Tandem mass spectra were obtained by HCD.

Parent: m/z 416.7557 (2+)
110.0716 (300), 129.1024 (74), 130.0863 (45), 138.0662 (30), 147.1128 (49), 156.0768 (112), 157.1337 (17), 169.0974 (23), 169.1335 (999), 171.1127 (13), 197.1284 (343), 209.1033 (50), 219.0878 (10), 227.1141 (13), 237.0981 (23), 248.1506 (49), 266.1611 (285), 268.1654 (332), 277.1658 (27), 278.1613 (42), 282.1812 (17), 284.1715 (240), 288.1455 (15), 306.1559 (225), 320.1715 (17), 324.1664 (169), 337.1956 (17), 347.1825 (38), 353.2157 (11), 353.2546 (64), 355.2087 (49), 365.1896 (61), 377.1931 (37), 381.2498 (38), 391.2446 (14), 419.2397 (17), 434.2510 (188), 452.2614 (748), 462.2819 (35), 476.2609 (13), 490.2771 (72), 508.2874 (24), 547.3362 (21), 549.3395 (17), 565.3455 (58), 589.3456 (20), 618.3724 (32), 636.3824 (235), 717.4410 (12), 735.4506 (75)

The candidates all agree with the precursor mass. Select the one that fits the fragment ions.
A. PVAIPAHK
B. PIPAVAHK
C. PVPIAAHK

Choose A, PVAIPAHK. b and y ions matched to peaks: 11 for A, 5 for B and 7 for C.

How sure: 0.99
Interpreted peaks: 169.1335 [a(2)] | 452.2614 [y(4)] | 197.1284 [b(2)] | 268.1654 [b(3)] | 110.0716 [immonium H] | 266.1611 [y(2)-H2O] | 284.1715 [y(2)] | 636.3824 [y(6)] | 306.1559 [PAH internal] | 434.2510 [y(4)-H2O] | 735.4506 [y(7)] | 129.1024 [y(1)-H2O] | 353.2546 [a(4)] | 565.3455 [y(5)] | 209.1033 [AH internal] | 355.2087 [y(3)] | 147.1128 [y(1)] | 130.0863 [y(1)-NH3] | 381.2498 [b(4)] | 169.0974 [PA internal] | 337.1956 [y(3)-H2O] | 419.2397 [IPAH internal] | 282.1812 [AIP internal] | 549.3395 [b(6)] | 171.1127 [VA internal] | 353.2157 [AIPA internal]